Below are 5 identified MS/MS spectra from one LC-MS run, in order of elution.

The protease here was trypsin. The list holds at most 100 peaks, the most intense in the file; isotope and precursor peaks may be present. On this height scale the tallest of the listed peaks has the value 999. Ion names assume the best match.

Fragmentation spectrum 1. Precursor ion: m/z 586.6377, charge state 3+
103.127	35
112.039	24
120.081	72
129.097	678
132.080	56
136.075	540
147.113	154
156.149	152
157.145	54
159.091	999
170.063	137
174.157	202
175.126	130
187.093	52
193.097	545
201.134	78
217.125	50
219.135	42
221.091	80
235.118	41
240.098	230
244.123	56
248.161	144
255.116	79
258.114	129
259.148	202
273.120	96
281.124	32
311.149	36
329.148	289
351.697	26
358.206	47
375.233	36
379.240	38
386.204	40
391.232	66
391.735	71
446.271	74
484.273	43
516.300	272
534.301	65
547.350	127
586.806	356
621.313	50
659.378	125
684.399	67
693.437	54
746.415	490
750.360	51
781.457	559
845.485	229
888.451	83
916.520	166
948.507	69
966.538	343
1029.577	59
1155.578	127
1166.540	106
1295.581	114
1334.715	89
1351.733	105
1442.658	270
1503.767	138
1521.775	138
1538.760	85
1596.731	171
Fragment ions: imm(Y) at 136.08; y1 at 147.11; imm(W) at 159.09; a2 at 193.10; b2 at 221.09; y2 at 248.16; int. GTN at 273.12; int. GTNL at 386.20; y7²⁺ at 391.23; int. PHSLV at 534.30; y5 at 547.35; y6 at 684.40; y7 at 781.46; y9 at 966.54; y13-NH3 at 1334.72; y13 at 1351.73
Rank 1: GYWGTNLGQPHSLVTK [firm]
Calculated mass: 1756.8897 Da; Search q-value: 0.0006
Likely co-fragmented peptide: YGPFEYDADEELRR (3+), giving y7 at 888.45; y9 at 1166.54; y10 at 1295.58; y11 at 1442.66; y13 at 1596.73

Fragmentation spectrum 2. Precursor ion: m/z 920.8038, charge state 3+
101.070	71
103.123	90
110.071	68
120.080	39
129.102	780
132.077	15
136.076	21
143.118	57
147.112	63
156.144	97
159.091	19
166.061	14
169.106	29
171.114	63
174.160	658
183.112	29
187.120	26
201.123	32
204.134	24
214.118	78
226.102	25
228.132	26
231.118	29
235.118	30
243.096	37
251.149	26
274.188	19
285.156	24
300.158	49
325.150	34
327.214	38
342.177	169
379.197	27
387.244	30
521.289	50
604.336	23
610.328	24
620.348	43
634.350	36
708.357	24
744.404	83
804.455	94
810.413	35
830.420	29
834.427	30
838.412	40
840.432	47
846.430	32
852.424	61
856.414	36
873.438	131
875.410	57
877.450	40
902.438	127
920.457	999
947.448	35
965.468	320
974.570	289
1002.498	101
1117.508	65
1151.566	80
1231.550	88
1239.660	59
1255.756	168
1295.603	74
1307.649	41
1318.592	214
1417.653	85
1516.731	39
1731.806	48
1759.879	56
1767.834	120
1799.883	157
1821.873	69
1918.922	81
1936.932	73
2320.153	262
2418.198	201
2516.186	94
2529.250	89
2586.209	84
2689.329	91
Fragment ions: imm(Q) at 101.07; imm(H) at 110.07; b2 at 214.12; y2 at 274.19; int. QVG at 285.16; b3-NH3 at 325.15; b3 at 342.18; b7-NH3 at 708.36; y6 at 744.40; y7-NH3 at 856.41; y7 at 873.44; y8 at 1002.50; y9 at 1117.51; y21-H2O²⁺ at 1151.57; y10 at 1231.55; y11 at 1318.59; y12 at 1417.65; y13 at 1516.73; y16 at 1799.88; y17-H2O at 1918.92; y17 at 1936.93; y21 at 2320.15; y23-H2O at 2529.25
Rank 1: VNQVGNIVHPSVVVSNDEENNELVR [firm]
Calculated mass: 2759.3838 Da; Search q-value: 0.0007

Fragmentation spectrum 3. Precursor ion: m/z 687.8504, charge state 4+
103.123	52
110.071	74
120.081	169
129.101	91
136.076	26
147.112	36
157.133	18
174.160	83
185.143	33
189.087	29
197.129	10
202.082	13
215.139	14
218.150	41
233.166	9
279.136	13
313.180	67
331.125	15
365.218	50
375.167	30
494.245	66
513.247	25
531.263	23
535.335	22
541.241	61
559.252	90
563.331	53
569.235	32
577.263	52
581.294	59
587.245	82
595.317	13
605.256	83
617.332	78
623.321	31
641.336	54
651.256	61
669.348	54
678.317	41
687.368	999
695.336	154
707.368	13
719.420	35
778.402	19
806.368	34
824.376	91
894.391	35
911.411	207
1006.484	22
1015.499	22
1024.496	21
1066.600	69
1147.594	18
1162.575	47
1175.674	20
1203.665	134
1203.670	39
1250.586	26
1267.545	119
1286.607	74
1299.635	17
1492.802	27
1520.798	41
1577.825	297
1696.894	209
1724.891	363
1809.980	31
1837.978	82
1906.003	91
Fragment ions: imm(H) at 110.07; imm(F) at 120.08; y1-H2O at 129.10; imm(Y) at 136.08; y1 at 147.11; a2 at 157.13; int. NS at 202.08; y2 at 218.15; int. SEN at 331.13; y3 at 365.22; int. PGYG at 375.17; a5 at 535.34; b5 at 563.33; y5 at 581.29; y6 at 695.34; b7 at 719.42; y7-H2O at 806.37; y7 at 824.38; y8-NH3 at 894.39; y8 at 911.41; y9-H2O at 1006.48; y9 at 1024.50; b10 at 1066.60; a11 at 1175.67; b11 at 1203.67; a14 at 1492.80; b14 at 1520.80; b15 at 1577.83; a16 at 1696.89; b16 at 1724.89; a17 at 1809.98; b17 at 1837.98
Rank 1: IAQLHGVSFIHPGYGFLSENSEFAK [firm]
Calculated mass: 2747.3708 Da; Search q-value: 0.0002

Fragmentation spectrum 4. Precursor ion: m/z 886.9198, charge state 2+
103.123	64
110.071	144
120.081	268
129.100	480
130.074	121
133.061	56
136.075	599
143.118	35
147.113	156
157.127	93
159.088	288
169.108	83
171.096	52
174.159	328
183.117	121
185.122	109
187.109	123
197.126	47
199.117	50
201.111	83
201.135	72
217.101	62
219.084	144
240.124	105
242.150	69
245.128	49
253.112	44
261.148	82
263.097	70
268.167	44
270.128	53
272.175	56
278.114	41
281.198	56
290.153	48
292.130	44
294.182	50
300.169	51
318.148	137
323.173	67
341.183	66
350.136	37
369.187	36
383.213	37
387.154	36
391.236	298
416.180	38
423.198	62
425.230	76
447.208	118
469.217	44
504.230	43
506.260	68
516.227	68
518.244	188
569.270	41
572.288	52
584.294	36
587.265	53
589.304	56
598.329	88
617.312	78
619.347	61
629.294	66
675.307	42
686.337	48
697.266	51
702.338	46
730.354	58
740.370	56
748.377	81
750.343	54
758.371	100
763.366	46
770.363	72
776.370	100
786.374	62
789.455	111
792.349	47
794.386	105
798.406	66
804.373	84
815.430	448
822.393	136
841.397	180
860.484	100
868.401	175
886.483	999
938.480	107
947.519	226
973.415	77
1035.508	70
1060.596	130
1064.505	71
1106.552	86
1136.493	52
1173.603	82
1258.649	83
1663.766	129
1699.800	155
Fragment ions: imm(F) at 120.08; imm(Y) at 136.08; y1 at 147.11; int. AGI at 242.15; y2 at 294.18; b3 at 350.14; y3 at 391.24; y4 at 506.26; y5 at 619.35; y7 at 789.46; y8 at 860.48; y9 at 947.52; y10 at 1060.60; b11-H2O at 1136.49
Rank 1: GEYTDM(+15.99)LSAGIIDPFK [good]
Calculated mass: 1771.8339 Da; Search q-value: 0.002

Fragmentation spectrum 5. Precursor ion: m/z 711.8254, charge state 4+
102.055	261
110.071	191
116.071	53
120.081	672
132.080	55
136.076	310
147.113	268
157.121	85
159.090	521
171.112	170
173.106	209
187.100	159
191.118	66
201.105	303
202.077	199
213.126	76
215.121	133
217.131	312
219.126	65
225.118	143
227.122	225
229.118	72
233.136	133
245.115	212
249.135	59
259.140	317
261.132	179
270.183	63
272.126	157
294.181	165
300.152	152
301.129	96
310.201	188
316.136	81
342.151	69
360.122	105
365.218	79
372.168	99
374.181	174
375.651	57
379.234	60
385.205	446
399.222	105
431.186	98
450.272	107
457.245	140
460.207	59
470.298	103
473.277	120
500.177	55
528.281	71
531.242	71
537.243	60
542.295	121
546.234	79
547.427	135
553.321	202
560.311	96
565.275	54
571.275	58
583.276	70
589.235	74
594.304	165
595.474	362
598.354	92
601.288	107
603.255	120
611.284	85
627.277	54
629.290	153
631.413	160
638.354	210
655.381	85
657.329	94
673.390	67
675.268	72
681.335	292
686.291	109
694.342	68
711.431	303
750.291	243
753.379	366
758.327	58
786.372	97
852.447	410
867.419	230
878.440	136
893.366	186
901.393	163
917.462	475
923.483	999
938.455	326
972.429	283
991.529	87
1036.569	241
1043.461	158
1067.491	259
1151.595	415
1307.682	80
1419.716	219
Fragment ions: imm(E) at 102.06; imm(H) at 110.07; imm(F) at 120.08; imm(Y) at 136.08; y1 at 147.11; imm(W) at 159.09; int. SHF at 372.17; y3 at 457.25; b4 at 473.28; b5-H2O at 542.30; b5 at 560.31; y4 at 594.30; b6-H2O at 655.38; b6 at 673.39; int. PFAEDD at 675.27; y5 at 681.34; y6 at 867.42; b8 at 917.46; y7 at 938.46; y8 at 1067.49
Rank 1: YPIVSIEDPFAEDDWEAWSHFYK [firm]
Calculated mass: 2843.2755 Da; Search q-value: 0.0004
Likely co-fragmented peptide: LLPWFDGM(+15.99)LAADEEYFAK (3+), giving y3 at 365.22; y4 at 528.28; y5 at 657.33; y6 at 786.37; y7 at 901.39; y8 at 972.43